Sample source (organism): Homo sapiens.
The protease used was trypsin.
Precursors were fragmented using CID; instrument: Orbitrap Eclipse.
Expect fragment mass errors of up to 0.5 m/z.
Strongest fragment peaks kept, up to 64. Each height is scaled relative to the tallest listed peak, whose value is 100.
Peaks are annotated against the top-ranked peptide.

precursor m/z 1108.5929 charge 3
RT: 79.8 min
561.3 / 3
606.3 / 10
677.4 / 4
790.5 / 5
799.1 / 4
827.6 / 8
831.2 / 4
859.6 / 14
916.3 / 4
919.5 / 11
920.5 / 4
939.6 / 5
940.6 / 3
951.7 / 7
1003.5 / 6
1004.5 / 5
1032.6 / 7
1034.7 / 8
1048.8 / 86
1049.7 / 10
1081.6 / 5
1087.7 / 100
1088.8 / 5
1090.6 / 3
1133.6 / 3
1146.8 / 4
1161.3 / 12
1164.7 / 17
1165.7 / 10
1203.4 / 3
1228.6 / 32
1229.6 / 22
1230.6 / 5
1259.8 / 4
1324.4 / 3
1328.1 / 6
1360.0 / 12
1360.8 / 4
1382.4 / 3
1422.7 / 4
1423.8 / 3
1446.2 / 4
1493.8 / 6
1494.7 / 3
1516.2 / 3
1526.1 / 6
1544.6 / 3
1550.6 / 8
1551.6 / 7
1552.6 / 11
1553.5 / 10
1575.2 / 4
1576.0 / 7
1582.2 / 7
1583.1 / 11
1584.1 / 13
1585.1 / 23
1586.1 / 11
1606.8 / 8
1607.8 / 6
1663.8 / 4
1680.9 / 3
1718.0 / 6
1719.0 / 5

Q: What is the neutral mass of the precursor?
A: The expression (m/z − 1.00728) × 3 evaluates to 3322.757 Da.

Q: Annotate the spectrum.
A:
561.3  y4
606.3  b3
677.4  b4
790.5  b5
831.2  y11^2
859.6  y12^2
919.5  b6
920.5  b6 M+1
951.7  y14^2
1003.5  y8
1004.5  y8 M+1
1032.6  b7
1048.8  b14^2
1133.6  b8
1146.8  y17^2
1161.3  b16^2
1228.6  y10
1229.6  y10 M+1
1360.0  y21^2
1382.4  b20^2
1422.7  b10
1493.8  b11
1494.7  b11 M+1
1606.8  b12
1607.8  b12 M+1
1663.8  b13
1718.0  y12
1719.0  y12 M+1

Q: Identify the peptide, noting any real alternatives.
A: [+304.2071]-EGDALELTC[+57.0215]EAIGK[+304.2071]PQPVM[+15.9949]VTWVR
Assignment confidence: very high, 99%

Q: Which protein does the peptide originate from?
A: Cell adhesion molecule 1 (CADM1, Q9BY67), residues 259 to 282.

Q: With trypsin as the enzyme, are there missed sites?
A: None present.